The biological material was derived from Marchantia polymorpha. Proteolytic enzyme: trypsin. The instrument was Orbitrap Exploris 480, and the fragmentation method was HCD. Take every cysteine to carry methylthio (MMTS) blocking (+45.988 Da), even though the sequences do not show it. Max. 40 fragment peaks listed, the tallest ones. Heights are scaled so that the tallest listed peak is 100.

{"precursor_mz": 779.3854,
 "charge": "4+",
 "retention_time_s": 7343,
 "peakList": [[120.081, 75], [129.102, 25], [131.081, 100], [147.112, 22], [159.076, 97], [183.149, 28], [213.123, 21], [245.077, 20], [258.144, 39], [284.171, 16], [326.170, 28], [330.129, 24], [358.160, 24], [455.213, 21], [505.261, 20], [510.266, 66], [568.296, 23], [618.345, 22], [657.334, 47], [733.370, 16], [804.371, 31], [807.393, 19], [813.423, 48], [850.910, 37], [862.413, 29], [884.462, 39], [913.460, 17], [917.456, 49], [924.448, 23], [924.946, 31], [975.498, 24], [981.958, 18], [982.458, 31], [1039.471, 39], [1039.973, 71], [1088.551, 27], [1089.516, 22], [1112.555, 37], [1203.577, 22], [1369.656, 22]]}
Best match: SKDESISGLPIDELIENADGFAGVFPEHK
Confidence: probable
Calculated monoisotopic mass: 3113.5193 Da
Matched intensity: 44%
Backbone bonds with an ion: 10 of 28
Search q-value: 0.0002
Order not fixed by the main ion series: S1-G8, P10-A18, G20-F21, G23-V24, P26-E27
Identified fragments: 120.081 [imm(F)]; 129.102 [y1-H2O]; 147.112 [y1]; 258.144 [internal ISG]; 284.171 [y2]; 326.170 [internal PID]; 358.160 [internal IDE]; 455.213 [internal PIDE]; 510.266 [y4]; 568.296 [internal PIDEL]; 657.334 [y5]; 804.371 [b8]; 813.423 [y7]; 884.462 [y8]; 917.456 [b9]; 1088.551 [y10]; 1203.577 [y11]